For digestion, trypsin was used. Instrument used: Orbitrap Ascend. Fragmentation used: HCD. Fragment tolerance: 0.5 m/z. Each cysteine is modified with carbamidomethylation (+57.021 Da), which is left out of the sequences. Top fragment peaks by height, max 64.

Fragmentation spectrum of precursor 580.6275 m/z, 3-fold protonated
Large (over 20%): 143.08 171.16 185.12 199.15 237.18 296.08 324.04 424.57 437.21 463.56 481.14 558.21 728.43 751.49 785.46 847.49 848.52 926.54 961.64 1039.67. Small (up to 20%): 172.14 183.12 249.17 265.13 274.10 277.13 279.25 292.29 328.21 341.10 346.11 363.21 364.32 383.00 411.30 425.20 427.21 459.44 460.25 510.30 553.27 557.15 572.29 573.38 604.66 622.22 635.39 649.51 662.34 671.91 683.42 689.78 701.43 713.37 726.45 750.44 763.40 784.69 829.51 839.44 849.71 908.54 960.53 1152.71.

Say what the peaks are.
292.29 -> y2 +HK[Label:13C(6)15N(2)]; 363.21 -> y3 +A; 510.30 -> y4 +F; 728.43 -> y6 +FA; 829.51 -> y7 +T; 926.54 -> y8 +P; 463.56 -> y8++; 1039.67 -> y9 +L; 1152.71 -> y10 +L; 265.13 -> b2 +TY; 425.20 -> b3 +C; 701.43 -> b5 +YL; 908.54 -> y8-H2O; 649.51 -> y11-H2O++; 683.42 -> b5-H2O; 237.18 -> a2

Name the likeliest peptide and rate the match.
TYCYLLPTFAFAHK[Label:13C(6)15N(2)]
Reliability: confident, 99%